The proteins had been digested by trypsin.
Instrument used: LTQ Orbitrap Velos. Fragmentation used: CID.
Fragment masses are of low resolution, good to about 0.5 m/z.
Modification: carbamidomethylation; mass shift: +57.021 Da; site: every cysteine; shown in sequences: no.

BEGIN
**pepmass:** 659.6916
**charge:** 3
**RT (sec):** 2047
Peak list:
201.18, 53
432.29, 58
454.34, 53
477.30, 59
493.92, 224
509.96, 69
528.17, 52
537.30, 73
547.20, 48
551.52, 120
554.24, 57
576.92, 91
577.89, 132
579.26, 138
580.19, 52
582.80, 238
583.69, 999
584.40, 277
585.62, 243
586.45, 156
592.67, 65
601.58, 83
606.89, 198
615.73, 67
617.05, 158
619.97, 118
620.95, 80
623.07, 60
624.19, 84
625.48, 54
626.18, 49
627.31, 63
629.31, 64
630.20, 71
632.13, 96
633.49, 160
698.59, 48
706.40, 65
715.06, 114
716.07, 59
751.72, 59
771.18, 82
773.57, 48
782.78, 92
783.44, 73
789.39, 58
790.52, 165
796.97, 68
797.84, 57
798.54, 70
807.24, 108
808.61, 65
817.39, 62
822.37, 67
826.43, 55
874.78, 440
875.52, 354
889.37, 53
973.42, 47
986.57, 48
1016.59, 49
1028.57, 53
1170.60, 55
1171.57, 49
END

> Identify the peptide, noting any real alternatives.
EVPSK(+8.01)EEPSPVK(+8.01)AEVAEK(+8.01)
How sure: 99%
Could also be: none in contention

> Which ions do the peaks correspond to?
y4 (454.34) | y7 (790.52) | y9 (986.57) | y9++ (493.92) | y10++ (537.30) | y13++ (715.06) | y14++ (782.78) | y15++ (826.43) | y15+++ (551.52) | y16++ (874.78) | y17+++ (617.05) | b7 (807.24) | y7-NH3 (773.57) | y11-H2O++ (576.92) | b7-H2O (789.39) | a2 (201.18) | y16+++ or y5 (583.69)

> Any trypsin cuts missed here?
The peptide contains none.

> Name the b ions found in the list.
b7.

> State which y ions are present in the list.
y4, y7, y9, y10, y13, y14, y15, y16 and y17.